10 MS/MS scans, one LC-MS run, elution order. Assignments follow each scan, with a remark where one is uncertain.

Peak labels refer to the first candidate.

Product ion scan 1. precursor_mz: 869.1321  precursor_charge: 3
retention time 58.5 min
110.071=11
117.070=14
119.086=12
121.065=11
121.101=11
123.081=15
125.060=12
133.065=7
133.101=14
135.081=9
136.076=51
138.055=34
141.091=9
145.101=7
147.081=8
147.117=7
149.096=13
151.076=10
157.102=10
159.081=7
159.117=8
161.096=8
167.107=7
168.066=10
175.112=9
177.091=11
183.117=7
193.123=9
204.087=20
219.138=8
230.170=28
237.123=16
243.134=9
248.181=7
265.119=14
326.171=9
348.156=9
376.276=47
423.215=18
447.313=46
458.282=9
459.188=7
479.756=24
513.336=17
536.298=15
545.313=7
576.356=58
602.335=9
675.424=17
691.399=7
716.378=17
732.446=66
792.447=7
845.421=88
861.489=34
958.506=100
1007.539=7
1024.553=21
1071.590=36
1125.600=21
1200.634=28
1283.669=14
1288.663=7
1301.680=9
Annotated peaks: 376.276 = y1 +K[+229.1629]; 513.336 = y2 +H; 691.399 = b4; 792.447 = b5 +T; 1007.539 = b8 +AGS; 110.071 = imm(H); 136.076 = imm(Y); 230.170 = cleaved tag
Assignment: [+229.1629]-SFNLTAGSLESTEYTYVHK[+229.1629] 90%
Error: +10.3 ppm | Explained intensity: 15% | Protein match: Pyridoxal-dependent decarboxylase domain-containing protein 1 (Pdxdc1, Q99K01) | Protein's organism: Mus musculus | Neutral mass: 2604.374 Da | Residues the ladder does not order: S1-L4, A6-S8, L9-V17

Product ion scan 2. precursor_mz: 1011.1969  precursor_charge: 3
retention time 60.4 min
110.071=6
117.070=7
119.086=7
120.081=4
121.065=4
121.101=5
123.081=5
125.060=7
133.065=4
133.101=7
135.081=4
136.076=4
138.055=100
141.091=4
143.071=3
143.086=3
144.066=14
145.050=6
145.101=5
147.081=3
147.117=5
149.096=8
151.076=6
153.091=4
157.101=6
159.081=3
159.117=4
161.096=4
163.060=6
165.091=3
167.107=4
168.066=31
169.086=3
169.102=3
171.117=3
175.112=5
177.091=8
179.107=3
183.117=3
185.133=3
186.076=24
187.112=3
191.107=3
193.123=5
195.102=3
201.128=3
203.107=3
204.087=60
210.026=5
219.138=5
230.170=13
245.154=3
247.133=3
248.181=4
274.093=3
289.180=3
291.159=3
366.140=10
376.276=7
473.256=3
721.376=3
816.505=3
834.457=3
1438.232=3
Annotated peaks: 376.276 = y1 +K[+229.1629]; 473.256 = b2 +[+229.1629]-NE; 721.376 = b4 +FT; 834.457 = b5 +L; 120.081 = imm(F); 230.170 = cleaved tag
Assignment: [+229.1629]-NEFTLGEEC[+57.0215]ELETMTGEK[+229.1629]VK[+229.1629] 60%
Neutral mass: 3030.569 Da

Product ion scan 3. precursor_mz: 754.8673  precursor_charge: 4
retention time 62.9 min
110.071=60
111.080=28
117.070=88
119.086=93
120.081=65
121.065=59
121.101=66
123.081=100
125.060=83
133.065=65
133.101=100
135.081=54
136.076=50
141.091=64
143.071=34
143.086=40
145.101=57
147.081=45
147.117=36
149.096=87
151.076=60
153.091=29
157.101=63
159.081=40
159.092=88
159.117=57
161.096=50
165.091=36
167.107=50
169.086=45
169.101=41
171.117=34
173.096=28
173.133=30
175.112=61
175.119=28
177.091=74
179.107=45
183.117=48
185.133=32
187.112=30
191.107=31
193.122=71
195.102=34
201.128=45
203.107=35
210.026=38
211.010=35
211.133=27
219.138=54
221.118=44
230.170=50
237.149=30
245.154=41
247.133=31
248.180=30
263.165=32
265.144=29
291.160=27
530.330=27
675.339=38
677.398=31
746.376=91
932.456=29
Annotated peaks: 175.119 = y1 +R; 530.330 = y4 +ILE; 677.398 = y5 +F; 675.339 = b4; 746.376 = b5 +A; 932.456 = b6 +W; 110.071 = imm(H); 120.081 = imm(F); 136.076 = imm(Y); 159.092 = imm(W); 230.170 = cleaved tag
Assignment: [+229.1629]-VEC[+57.0215]GAWIGYEHTSFC[+57.0215]GQQFILER 90%
Error: +6.3 ppm | Explained intensity: 18% | Protein match: Beta-crystallin A1 (Cryba1, P02525) | Protein's organism: Mus musculus | Neutral mass: 3015.440 Da | Residues the ladder does not order: V1-G4, I7-Q18, I20-E22

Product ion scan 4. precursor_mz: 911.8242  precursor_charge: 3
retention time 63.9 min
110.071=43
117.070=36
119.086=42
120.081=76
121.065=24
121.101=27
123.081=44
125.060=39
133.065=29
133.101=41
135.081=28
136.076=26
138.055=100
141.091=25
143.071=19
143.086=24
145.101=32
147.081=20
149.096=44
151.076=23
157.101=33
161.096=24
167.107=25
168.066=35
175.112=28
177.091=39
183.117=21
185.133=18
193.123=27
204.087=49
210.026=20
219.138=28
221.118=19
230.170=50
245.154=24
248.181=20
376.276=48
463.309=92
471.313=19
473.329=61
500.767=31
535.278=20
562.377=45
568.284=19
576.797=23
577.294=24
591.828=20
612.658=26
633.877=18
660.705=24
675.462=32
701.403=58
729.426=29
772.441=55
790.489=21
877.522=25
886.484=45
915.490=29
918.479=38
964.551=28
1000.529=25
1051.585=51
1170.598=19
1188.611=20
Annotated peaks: 376.276 = y1 +K[+229.1629]; 463.309 = y2 +S; 562.377 = y3 +V; 675.462 = y4 +L; 790.489 = y5 +D; 877.522 = y6 +S; 964.551 = y7 +S; 1051.585 = y8 +S; 471.313 = b3 +[+229.1629]-AVA; 701.403 = b5 +TE; 772.441 = b6 +A; 886.484 = b7 +N; 1000.529 = b8 +N; 1188.611 = b10 +ST; 1170.598 = b10-18; 120.081 = imm(F); 230.170 = cleaved tag
Assignment: [+229.1629]-AVATEANNSTFFSISSSDLVSK[+229.1629] 99%
Error: +8.5 ppm | Explained intensity: 33% | Protein match: Vacuolar protein sorting-associated protein 4B (Vps4b, P46467) | Protein's organism: Mus musculus | Neutral mass: 2732.451 Da | Residues the ladder does not order: A1-A3, T4-E5, S9-T10, F11-I14

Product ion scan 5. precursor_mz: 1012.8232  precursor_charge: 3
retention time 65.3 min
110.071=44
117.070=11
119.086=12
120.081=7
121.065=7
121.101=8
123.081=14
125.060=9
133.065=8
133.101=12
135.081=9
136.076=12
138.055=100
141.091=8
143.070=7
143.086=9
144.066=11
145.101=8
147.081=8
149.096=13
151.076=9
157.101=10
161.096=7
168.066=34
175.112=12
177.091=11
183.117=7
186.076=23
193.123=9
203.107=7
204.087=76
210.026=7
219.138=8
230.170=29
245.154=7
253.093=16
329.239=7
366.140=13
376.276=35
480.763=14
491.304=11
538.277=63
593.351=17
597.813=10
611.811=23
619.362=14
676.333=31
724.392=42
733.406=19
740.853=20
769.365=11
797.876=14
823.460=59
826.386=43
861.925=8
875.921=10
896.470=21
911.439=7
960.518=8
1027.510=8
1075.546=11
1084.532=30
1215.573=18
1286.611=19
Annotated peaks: 376.276 = y1 +K[+229.1629]; 491.304 = y2 +D; 619.362 = y3 +Q; 733.406 = y4 +N; 896.470 = y5 +Y; 1027.510 = y6 +M; 1084.532 = y7 +G; 1215.573 = y8 +M; 1286.611 = y9 +A; 329.239 = b1 +[+229.1629]-V; 593.351 = b3 +TY; 724.392 = b4 +M; 823.460 = b5 +V; 960.518 = b6 +H; 480.763 = b6^2+; 1075.546 = b7 +D; 538.277 = b7^2+; 611.811 = b8^2+ +F; 676.333 = b9^2+ +E; 740.853 = b10^2+ +E; 769.365 = b11^2+ +G; 797.876 = b12^2+ +G; 826.386 = b13^2+ +G; 875.921 = b14^2+ +V; 911.439 = b15^2+ +A; 253.093 = int HD; 110.071 = imm(H); 120.081 = imm(F); 136.076 = imm(Y); 230.170 = cleaved tag
Assignment: [+229.1629]-VTYMVHDFEEGGGVAMGMYNQDK[+229.1629] 99%
Error: +8.1 ppm | Explained intensity: 57% | Protein match: Isocitrate dehydrogenase [NADP] cytoplasmic (Idh1, O88844) | Protein's organism: Mus musculus | Neutral mass: 3035.448 Da | Residues the ladder does not order: T2-Y3

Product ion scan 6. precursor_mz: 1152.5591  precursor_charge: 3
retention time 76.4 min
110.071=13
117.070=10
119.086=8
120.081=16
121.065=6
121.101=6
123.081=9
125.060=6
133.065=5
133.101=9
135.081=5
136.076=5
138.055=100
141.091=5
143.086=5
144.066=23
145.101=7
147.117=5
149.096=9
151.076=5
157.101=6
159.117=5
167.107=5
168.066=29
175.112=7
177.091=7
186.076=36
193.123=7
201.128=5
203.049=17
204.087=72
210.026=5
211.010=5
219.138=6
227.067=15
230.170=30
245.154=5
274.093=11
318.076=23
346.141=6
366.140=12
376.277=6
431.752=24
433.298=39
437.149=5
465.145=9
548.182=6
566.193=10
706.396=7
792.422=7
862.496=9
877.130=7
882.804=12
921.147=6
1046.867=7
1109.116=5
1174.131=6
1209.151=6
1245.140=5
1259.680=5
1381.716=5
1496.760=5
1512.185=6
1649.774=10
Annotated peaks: 376.277 = y1 +K[+229.1629]; 433.298 = y2 +G; 706.396 = y5 +TGD; 862.496 = y6 +R; 431.752 = y6^2+; 792.422 = y12^2+; 1109.116 = y15^2+ +FK[+229.1629]E; 1209.151 = y17^2+ +AE; 1259.680 = y18^2+ +T; 1046.867 = y23^3+; 203.049 = b1 +[+42.0106]-C[+57.0215]; 318.076 = b2 +D; 465.145 = b3 +F; 566.193 = b4 +T; 1512.185 = b23^2+; 548.182 = b4-18; 437.149 = a3; 120.081 = imm(F); 230.170 = cleaved tag
Assignment: [+42.0106]-C[+57.0215]DFTEDQTAEFK[+229.1629]EAFQLFDRTGDGK[+229.1629] 99%
Error: +4.7 ppm | Explained intensity: 30% | Protein match: Myosin light polypeptide 6 (Myl6, Q60605) | Protein's organism: Mus musculus | Neutral mass: 3454.655 Da | Residues the ladder does not order: E5-Q7, A9-E10, F11-E13, A14-D19, T21-D23

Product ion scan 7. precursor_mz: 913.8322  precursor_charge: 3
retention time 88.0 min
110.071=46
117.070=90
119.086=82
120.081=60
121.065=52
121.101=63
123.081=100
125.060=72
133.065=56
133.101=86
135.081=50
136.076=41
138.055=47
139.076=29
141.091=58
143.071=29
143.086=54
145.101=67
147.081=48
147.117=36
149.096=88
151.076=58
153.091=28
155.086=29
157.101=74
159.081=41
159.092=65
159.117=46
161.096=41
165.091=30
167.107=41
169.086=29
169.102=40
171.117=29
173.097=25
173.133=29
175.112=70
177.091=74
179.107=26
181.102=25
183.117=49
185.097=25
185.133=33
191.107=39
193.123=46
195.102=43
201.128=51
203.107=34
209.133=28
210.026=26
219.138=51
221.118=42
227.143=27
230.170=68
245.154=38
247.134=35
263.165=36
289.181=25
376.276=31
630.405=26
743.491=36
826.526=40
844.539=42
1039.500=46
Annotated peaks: 1039.500 = y8; 630.405 = b4; 743.491 = b5 +L; 844.539 = b6 +T; 826.526 = b6-18; 136.076 = imm(Y); 159.092 = imm(W); 230.170 = cleaved tag
Assignment: [+229.1629]-VISTLTISEIDWLNLNVYTC[+57.0215]R 60%
Neutral mass: 2738.475 Da

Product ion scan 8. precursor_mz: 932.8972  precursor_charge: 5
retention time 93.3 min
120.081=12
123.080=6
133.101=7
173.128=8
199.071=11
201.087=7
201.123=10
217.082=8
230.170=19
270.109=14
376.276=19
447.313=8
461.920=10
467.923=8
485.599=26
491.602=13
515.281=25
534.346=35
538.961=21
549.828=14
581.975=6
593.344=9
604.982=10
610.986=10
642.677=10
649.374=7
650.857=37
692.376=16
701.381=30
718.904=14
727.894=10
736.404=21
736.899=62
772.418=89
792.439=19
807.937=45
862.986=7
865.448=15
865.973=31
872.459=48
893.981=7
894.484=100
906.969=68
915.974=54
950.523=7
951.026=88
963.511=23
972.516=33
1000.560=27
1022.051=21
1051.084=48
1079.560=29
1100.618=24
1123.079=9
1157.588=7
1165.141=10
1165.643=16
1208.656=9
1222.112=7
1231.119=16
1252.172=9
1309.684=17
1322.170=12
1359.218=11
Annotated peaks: 376.276 = y1 +K[+229.1629]; 447.313 = y2 +A; 534.346 = y3 +S; 649.374 = y4 +D; 736.404 = y5 +S; 865.448 = y6 +E; 718.904 = y9^2+ +K[+229.1629]DV; 792.439 = y10^2+ +F; 865.973 = y11^2+ +F; 894.484 = y12^2+ +G; 951.026 = y13^2+ +I; 1000.560 = y14^2+ +V; 1051.084 = y15^2+ +T; 1100.618 = y16^2+ +V; 1165.141 = y17^2+ +E; 1208.656 = y18^2+ +S; 1252.172 = y19^2+ +S; 1309.684 = y20^2+ +D; 1359.218 = y21^2+ +V; 549.828 = b9^2+; 593.344 = b10^2+ +S; 650.857 = b11^2+ +D; 701.381 = b12^2+ +T; 736.899 = b13^2+ +A; 772.418 = b14^2+ +A; 807.937 = b15^2+ +A; 872.459 = b16^2+ +E; 915.974 = b17^2+ +S; 972.516 = b18^2+ +L; 1022.051 = b19^2+ +V; 1123.079 = b21^2+ +DS; 1231.119 = b23^2+ +SE; 692.376 = b12-18^2+; 727.894 = b13-18^2+; 906.969 = b17-18^2+; 963.511 = b18-18^2+; 1157.588 = b22-18^2+; 1222.112 = b23-18^2+; 1322.170 = b25-18^2+; 173.128 = int LS-28; 199.071 = int DT-18; 201.087 = int AE; 201.123 = int LS; 217.082 = int DT; 120.081 = imm(F); 230.170 = cleaved tag; 1165.643 = y17^2+ isotope
Assignment: [+229.1629]-RTGPAATTLSDTAAAESLVDSSEVTVIGFFK[+229.1629]DVESDSAK[+229.1629] 99%
Error: +2.6 ppm | Explained intensity: 85% | Protein match: Protein disulfide-isomerase (P4hb, P09103) | Protein's organism: Mus musculus | Neutral mass: 4659.450 Da | Residues the ladder does not order: R1-L9, K31-V33

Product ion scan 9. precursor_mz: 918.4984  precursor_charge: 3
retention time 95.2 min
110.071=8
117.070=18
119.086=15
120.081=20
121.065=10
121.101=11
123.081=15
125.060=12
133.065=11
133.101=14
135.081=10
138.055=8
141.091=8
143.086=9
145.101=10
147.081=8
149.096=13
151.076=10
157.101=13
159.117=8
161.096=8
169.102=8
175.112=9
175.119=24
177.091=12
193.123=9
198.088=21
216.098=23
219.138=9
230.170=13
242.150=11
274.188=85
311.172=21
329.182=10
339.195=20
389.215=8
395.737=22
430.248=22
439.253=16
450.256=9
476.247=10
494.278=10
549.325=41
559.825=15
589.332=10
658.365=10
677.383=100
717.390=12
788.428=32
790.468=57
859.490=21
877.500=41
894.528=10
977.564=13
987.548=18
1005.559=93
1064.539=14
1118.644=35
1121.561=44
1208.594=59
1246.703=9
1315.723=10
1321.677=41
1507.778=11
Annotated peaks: 175.119 = y1 +R; 274.188 = y2 +V; 389.215 = y3 +D; 476.247 = y4 +S; 589.332 = y5 +L; 717.390 = y6 +Q; 788.428 = y7 +A; 1064.539 = y9 +FE; 1121.561 = y10 +G; 1208.594 = y11 +S; 1321.677 = y12 +I; 1507.778 = y14 +SV; 450.256 = b2 +[+229.1629]-YG; 549.325 = b3 +V; 677.383 = b4 +Q; 790.468 = b5 +L; 877.500 = b6 +S; 1005.559 = b7 +Q; 1118.644 = b8 +I; 1246.703 = b9 +Q; 859.490 = b6-18; 987.548 = b7-18; 1315.723 = b10-18; 977.564 = a7; 198.088 = int SQ-18; 216.098 = int SQ; 242.150 = int QL; 311.172 = int QLS-18; 329.182 = int QLS; 120.081 = imm(F); 230.170 = cleaved tag
Assignment: [+229.1629]-YGVQLSQIQSVISGFEAQLSDVR 99%
Error: +4.9 ppm | Explained intensity: 70% | Protein match: Keratin, type I cytoskeletal 19 (Krt19, P19001) | Protein's organism: Mus musculus | Neutral mass: 2752.473 Da | Residues the ladder does not order: Y1-G2, S10-V11, F15-E16

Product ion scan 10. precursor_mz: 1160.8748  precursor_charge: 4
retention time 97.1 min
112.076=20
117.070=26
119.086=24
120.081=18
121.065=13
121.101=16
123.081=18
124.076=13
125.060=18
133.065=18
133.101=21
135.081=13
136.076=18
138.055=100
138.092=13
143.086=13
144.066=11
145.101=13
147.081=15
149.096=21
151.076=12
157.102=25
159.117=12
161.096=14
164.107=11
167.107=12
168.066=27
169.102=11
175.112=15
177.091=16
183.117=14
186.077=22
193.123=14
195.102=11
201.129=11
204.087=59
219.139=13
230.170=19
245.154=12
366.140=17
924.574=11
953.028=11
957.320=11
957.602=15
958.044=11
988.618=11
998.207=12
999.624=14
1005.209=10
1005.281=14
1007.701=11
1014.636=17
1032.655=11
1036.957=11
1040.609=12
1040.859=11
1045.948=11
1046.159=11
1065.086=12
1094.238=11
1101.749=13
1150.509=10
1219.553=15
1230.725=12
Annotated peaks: 1219.553 = b9; 120.081 = imm(F); 136.076 = imm(Y); 230.170 = cleaved tag
Assignment: [+229.1629]-MTEAQEDGQSTSELIGQFGVGFYSAFLVADK[+229.1629]VIVTSK[+229.1629] 60%
Neutral mass: 4639.470 Da

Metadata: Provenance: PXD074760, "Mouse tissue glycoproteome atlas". The specimen is from Mus musculus. This study builds a tissue-resolved N-glycoproteome and proteome atlas of adult male and female C57BL/6N mice across 19 tissues to find sex-linked glycosylation differences. For each tissue, digests from five male and five female mice plus a pooled reference were TMT11plex-labelled, then analysed as HILIC-enriched glycopeptide and unenriched peptide fractions. Proteolysis was carried out with trypsin. Spectra were acquired by HCD fragmentation; the instrument was Orbitrap Exploris 240.